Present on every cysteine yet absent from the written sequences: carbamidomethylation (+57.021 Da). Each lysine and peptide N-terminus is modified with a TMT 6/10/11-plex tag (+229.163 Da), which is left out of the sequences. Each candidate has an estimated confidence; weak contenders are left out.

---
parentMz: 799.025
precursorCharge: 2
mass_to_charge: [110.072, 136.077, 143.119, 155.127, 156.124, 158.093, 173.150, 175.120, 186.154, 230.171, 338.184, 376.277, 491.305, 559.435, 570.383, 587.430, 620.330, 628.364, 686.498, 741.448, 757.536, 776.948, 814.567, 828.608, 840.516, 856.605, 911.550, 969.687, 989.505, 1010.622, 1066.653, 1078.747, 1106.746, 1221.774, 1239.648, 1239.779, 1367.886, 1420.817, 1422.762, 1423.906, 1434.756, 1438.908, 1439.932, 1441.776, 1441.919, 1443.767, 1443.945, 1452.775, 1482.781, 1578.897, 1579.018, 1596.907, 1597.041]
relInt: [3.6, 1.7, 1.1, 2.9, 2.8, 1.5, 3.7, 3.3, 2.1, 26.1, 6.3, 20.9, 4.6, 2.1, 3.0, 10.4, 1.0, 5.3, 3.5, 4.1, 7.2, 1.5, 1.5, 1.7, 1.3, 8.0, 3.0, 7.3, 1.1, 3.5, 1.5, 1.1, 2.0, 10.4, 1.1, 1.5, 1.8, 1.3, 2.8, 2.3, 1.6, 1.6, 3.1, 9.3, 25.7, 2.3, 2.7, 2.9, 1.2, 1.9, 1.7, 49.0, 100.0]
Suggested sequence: KVAVLHDK - very high, 99%
Modifications: only the fixed ones
Theoretical neutral mass: 1596.0331 Da
Explained intensity: 60%
Bonds covered: 7 of 7
Order not shown by the fragments: none
Fragment ions: y1 at 376.277, y2 at 491.305, y3 at 628.364, y4 at 741.448, y5 at 840.516, y6 at 911.550, y7 at 1010.622, b1 at 587.430, b2 at 686.498, b3 at 757.536, b4 at 856.605, b5 at 969.687, b6 at 1106.746, b7 at 1221.774, a1 at 559.435, a4 at 828.608, a6 at 1078.747, prec at 1597.041, H immonium at 110.072, intact tag at 230.171

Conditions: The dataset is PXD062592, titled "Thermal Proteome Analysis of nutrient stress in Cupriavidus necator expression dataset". The sample was taken from Cupriavidus necator H16. The protein sample was treated with trypsin for digestion. Instrument for these spectra: Q Exactive. Charge deconvolution was applied to those fragments whose charge was readable.